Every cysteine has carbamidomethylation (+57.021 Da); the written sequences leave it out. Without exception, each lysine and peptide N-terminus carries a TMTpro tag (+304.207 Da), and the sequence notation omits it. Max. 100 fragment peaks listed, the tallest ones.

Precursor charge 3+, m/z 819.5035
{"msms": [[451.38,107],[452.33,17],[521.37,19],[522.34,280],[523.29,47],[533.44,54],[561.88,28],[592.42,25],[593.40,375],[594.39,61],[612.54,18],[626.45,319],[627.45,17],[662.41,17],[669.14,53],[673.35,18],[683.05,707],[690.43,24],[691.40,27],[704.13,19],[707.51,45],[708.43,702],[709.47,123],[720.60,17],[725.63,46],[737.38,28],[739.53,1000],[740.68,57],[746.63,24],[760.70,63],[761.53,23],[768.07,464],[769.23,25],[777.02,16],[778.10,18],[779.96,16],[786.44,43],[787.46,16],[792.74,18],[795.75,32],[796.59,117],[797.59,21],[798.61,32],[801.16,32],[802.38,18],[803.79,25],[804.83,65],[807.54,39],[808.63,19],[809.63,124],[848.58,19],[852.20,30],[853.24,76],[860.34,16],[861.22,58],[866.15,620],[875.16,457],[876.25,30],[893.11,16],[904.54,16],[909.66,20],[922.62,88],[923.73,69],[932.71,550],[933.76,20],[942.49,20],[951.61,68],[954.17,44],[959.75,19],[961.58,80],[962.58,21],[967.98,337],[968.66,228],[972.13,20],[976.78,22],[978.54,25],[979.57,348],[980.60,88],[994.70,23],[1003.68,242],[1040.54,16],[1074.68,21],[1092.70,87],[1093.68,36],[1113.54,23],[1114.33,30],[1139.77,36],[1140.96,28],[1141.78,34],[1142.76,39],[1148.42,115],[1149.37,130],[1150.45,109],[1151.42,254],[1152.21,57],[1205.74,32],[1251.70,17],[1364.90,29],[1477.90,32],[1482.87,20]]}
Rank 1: KQSLGELIGTLN(deam)AAK
Posterior probability: 99%
Modifications: deamidation on N12
Precursor mass error: +2.2 ppm
From protein: Triosephosphate isomerase (TPI1, P60174)
Taxon: Homo sapiens
Order not shown by the fragments: K1-Q2, S3-G5, T10-L11
Assignments:
ion	m/z
y1+	451.38
y1+ isotope	452.33
y2+	522.34
y2+ isotope	523.29
b5++	561.88
y3+	593.40
b6++	626.45
b7++	683.05
y4-H2O+	690.43
y4-NH3+	691.40
y4+	708.43
y4+ isotope	709.47
b8++	739.53
b9++	768.07
y13++	796.59
b10-H2O++	809.63
b11-H2O++	866.15
b11++	875.16
y6+	922.62
b12++	932.71
y7-H2O+	961.58
b13++	967.98
y7+	979.57
y7+ isotope	980.60
b14++	1003.68
y8-H2O+	1074.68
y8+	1092.70
y8+ isotope	1093.68
y9+	1205.74
b7+	1364.90
b8+	1477.90

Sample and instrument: Material from Homo sapiens was analysed. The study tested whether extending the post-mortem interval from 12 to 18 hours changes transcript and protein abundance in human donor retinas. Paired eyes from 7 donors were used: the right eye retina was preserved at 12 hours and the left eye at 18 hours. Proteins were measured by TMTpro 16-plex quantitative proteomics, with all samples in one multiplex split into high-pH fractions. The protease used was trypsin. Acquisition: CID on Orbitrap Eclipse. Fragments were measured at unit resolution, so match them within 0.5 m/z.